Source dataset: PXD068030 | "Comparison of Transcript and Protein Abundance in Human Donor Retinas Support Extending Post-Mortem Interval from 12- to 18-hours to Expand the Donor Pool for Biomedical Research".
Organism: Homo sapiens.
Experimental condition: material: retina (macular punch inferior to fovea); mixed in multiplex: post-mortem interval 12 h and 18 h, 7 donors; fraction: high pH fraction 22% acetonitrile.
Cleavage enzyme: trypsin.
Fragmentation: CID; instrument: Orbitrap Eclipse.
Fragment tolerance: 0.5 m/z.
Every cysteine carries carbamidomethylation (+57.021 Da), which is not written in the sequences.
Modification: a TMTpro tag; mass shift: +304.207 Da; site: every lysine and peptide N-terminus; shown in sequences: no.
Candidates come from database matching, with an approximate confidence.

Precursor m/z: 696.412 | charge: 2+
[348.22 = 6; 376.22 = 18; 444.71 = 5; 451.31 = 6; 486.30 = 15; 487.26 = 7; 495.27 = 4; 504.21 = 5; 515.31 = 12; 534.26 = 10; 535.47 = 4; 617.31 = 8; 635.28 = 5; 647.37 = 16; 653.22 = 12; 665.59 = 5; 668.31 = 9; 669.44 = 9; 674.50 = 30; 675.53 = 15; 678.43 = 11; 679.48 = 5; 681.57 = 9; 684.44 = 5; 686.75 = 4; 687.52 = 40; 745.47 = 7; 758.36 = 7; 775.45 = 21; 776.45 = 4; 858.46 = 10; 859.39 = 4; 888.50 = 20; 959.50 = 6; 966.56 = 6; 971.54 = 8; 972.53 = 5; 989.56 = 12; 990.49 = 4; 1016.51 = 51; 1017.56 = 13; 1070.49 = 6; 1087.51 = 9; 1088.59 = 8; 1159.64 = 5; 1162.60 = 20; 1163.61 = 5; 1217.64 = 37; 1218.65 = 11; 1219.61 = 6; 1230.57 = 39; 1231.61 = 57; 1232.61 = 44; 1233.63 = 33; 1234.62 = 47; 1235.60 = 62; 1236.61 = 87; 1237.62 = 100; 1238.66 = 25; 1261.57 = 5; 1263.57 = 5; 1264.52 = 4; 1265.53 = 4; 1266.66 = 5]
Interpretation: AGTLQLTVER
Estimated confidence: near certain, 99%
Modifications: only the fixed ones; Formula: C54[13C]7H107N15[15N]2O19; Calculated mass: 1390.8105 Da; Bond coverage: 8 of 9; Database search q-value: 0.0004; Organism: Homo sapiens; Observed mass: 1390.809 Da; Stretches of unproven order: V8-E9
Matched peaks:
[348.22 = 6 = a1+; 376.22 = 18 = b1+; 444.71 = 5 = ?; 451.31 = 6 = ?; 486.30 = 15 = y4-H2O+; 487.26 = 7 = ?; 495.27 = 4 = ?; 504.21 = 5 = y4+; 515.31 = 12 = ?; 534.26 = 10 = b3+; 535.47 = 4 = ?; 617.31 = 8 = y5+; 635.28 = 5 = ?; 647.37 = 16 = b4+; 653.22 = 12 = ?; 665.59 = 5 = ?; 668.31 = 9 = ?; 669.44 = 9 = ?; 674.50 = 30 = ?; 675.53 = 15 = ?; 678.43 = 11 = ?; 679.48 = 5 = ?; 681.57 = 9 = ?; 684.44 = 5 = ?; 686.75 = 4 = ?; 687.52 = 40 = precursor-H2O++; 745.47 = 7 = y6+; 758.36 = 7 = b5-NH3+; 775.45 = 21 = b5+; 776.45 = 4 = b5+ isotope; 858.46 = 10 = y7+; 859.39 = 4 = y7+ isotope; 888.50 = 20 = b6+; 959.50 = 6 = y8+; 966.56 = 6 = ?; 971.54 = 8 = b7-H2O+; 972.53 = 5 = ?; 989.56 = 12 = b7+; 990.49 = 4 = b7+ isotope; 1016.51 = 51 = y9+; 1017.56 = 13 = y9+ isotope; 1070.49 = 6 = ?; 1087.51 = 9 = ?; 1088.59 = 8 = ?; 1159.64 = 5 = ?; 1162.60 = 20 = ?; 1163.61 = 5 = ?; 1217.64 = 37 = b9+; 1218.65 = 11 = b9+ isotope; 1219.61 = 6 = ?; 1230.57 = 39 = ?; 1231.61 = 57 = ?; 1232.61 = 44 = ?; 1233.63 = 33 = ?; 1234.62 = 47 = ?; 1235.60 = 62 = ?; 1236.61 = 87 = ?; 1237.62 = 100 = ?; 1238.66 = 25 = ?; 1261.57 = 5 = ?; 1263.57 = 5 = ?; 1264.52 = 4 = ?; 1265.53 = 4 = ?; 1266.66 = 5 = ?]